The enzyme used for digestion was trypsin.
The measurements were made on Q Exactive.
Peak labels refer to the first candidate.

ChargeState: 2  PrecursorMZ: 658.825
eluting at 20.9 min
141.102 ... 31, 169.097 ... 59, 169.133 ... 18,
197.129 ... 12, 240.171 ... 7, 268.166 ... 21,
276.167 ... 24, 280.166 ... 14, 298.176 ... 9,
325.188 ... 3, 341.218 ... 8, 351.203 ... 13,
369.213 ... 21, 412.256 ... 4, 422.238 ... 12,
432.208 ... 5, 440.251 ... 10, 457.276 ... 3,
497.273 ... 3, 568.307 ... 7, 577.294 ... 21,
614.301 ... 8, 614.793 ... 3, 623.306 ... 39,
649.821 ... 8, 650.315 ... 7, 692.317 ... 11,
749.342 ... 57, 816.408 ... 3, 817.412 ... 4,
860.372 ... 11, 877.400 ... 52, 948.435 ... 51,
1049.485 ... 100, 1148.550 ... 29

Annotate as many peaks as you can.
276.167: y(2)
577.294: y(5)
692.317: y(6)
749.342: y(7)
877.400: y(8)
948.435: y(9)
1049.485: y(10)
1148.550: y(11)
623.306: y(12) 2+
169.097: b(2)
268.166: b(3)
369.213: b(4)
440.251: b(5)
568.307: b(6)
860.372: y(8)-NH3
614.301: y(12)-H2O 2+
614.793: y(12)-NH3 2+
351.203: b(4)-H2O
422.238: b(5)-H2O
141.102: a(2)
240.171: a(3)
341.218: a(4)
412.256: a(5)
649.821: prec-H2O 2+
650.315: prec-NH3 2+
169.133: int PV-CO
197.129: int PV
280.166: int PVT-H2O
298.176: int PVT
497.273: int PVTAQ

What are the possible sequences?
  APVTAQGDTAETR [0.99]

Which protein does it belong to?
Uncharacterized protein (TGVEG_292950, V5B071), residues 1707 to 1719 (not unique: other genes encoding it, 1).